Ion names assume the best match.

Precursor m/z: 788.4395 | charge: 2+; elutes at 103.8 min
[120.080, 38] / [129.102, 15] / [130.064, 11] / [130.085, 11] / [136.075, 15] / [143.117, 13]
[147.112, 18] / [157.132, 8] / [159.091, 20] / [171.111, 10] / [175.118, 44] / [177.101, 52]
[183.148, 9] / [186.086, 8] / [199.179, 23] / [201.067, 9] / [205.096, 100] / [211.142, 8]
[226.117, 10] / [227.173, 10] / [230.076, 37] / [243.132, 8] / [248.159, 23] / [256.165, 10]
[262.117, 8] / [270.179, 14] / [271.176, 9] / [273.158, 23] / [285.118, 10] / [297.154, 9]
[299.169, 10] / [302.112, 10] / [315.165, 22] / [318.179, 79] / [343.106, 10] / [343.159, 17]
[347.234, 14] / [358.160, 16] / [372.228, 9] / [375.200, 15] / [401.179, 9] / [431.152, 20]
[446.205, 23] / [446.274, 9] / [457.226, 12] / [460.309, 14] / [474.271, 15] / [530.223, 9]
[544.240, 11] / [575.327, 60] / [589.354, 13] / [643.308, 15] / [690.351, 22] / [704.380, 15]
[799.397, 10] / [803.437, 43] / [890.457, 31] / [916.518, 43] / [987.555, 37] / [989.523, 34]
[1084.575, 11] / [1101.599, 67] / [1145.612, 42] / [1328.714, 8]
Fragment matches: 147.112 is y1 | 248.159 is y2 | 460.309 is y4 | 589.354 is y5 | 704.380 is y6 | 890.457 is y7 | 989.523 is y8 | 1145.612 is y10 | 205.096 is b2 | 318.179 is b3 | 1328.714 is b12 | 129.102 is y1-H2O | 130.085 is y1-NH3 | 177.101 is a2 | 256.165 is internal GVV | 270.179 is internal IGV | 358.160 is internal DEL | 401.179 is internal VWD | 431.152 is internal WDE | 457.226 is internal DELV | 530.223 is internal VWDE | 544.240 is internal WDEL | 120.080 is Imm-F | 159.091 is Imm-W
Possible peptides:
1. GFLIGVVWDELVTK	almost certain, 99%
Precursor mass error: -4.0 ppm
Cleavages seen: 10 of 13
Source protein: PilZ domain-containing protein (NITMOv2_4057, A0A0K2GHP2)
Position in protein: 97-110
Order not shown by the fragments: G1-F2, G5-V6, L11-V12

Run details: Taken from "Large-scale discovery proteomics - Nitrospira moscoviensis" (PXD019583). Biological source: Nitrospira moscoviensis. Sample conditions: run type: fraction series; strain: M-1; genome: NZ_CP011801.1; material: cells; medium: NOB mineral salts medium with nitrite; setting: membrane bioreactor, steady state; extract: soluble protein fraction, high pH reversed-phase fractionated; fraction: high pH fraction 6. Enzyme: trypsin. The data come from Q Exactive.